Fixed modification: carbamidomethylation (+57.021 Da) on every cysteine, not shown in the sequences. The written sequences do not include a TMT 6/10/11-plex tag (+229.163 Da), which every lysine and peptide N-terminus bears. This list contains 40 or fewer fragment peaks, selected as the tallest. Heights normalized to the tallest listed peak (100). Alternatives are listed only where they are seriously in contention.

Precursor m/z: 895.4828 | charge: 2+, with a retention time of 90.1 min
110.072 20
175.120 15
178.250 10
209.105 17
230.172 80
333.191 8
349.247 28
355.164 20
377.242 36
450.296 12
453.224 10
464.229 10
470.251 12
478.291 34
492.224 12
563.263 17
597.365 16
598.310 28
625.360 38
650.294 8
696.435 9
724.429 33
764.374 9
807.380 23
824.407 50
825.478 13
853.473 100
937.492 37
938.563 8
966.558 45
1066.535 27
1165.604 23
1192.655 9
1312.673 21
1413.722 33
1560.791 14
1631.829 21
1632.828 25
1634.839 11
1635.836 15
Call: FTFVEIPEQHASR
Probability correct: 99%
Mass error: +8.3 ppm
Explained intensity: 88%
Bonds covered: 10 of 12
From protein: ATP-dependent RNA helicase CshA (Dhaf_3118, B8G080)
Location: 495-507
Protein's organism: Desulfitobacterium hafniense
Neutral mass: 1788.951 Da
Order taken from the database: P7-E8, A11-S12
Interpreted peaks: immonium H at 110.072, y1 at 175.120, int HA at 209.105, whole tag at 230.172, y3 at 333.191, a1 at 349.247, int PEQ at 355.164, b1 at 377.242, a2 at 450.296, y4-NH3 at 453.224, y4 at 470.251, b2 at 478.291, int PEQH at 492.224, int PEQHA at 563.263, a3 at 597.365, y5 at 598.310, b3 at 625.360, int PEQHAS at 650.294, a4 at 696.435, b4 at 724.429, y7-NH3 at 807.380, y7 at 824.407, a5 at 825.478, b5 at 853.473, y8 at 937.492, a6 at 938.563, b6 at 966.558, y9 at 1066.535, y10 at 1165.604, b8 at 1192.655, y11 at 1312.673, y12 at 1413.722

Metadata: Material from Desulfitobacterium hafniense DCB-2 was analysed. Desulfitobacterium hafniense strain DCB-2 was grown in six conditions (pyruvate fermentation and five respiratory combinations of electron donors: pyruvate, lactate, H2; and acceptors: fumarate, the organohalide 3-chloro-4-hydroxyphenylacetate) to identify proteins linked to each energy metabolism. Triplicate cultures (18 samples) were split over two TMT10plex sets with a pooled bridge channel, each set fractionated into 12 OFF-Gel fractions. Sample conditions: strain: DCB-2; material: cells; extract: OFF-Gel peptide fraction; fraction: 05. Protease: trypsin. Fragmentation was carried out by HCD, with Orbitrap Fusion Lumos as the instrument.